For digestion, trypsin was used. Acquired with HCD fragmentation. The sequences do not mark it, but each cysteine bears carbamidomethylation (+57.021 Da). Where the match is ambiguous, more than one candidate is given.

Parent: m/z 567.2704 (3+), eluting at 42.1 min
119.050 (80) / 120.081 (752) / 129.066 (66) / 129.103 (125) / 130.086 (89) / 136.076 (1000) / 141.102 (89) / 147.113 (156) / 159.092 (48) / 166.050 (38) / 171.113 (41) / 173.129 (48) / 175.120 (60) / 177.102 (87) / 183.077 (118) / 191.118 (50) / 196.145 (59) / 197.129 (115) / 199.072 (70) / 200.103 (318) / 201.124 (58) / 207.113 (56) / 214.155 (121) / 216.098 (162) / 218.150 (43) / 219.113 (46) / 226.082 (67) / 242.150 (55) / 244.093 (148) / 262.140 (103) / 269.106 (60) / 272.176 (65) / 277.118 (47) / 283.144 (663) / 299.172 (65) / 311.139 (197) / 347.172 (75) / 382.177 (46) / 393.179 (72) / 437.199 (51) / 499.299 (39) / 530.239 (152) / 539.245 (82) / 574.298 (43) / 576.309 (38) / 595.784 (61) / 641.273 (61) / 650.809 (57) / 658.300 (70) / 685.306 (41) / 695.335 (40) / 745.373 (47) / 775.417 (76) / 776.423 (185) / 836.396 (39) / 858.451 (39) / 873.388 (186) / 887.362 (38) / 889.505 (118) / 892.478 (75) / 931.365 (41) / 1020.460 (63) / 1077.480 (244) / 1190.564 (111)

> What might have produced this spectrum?
YFAQIGFSQQHMDK
Confidence: 0.99

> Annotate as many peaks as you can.
| m/z | ion |
|---|---|
| 120.081 | Imm-F |
| 129.103 | y1-18 |
| 130.086 | y1-17 |
| 136.076 | Imm-Y |
| 147.113 | y1 |
| 171.113 | internal-IG |
| 191.118 | internal-FA-28 |
| 200.103 | internal-AQ |
| 214.155 | internal-QI-28 |
| 216.098 | internal-SQ |
| 219.113 | internal-FA |
| 242.150 | internal-QI |
| 262.140 | y2 |
| 269.106 | internal-HM |
| 283.144 | a2 |
| 299.172 | internal-QIG |
| 311.139 | b2 |
| 347.172 | internal-FAQ |
| 382.177 | b3 |
| 393.179 | y3 |
| 437.199 | y7^2 |
| 530.239 | y4 |
| 539.245 | y9^2 |
| 595.784 | y10^2 |
| 641.273 | y5-17 |
| 650.809 | y11-18^2 |
| 658.300 | y5 |
| 695.335 | y12^2 |
| 873.388 | y7 |
| 1020.460 | y8 |
| 1077.480 | y9 |
| 1190.564 | y10 |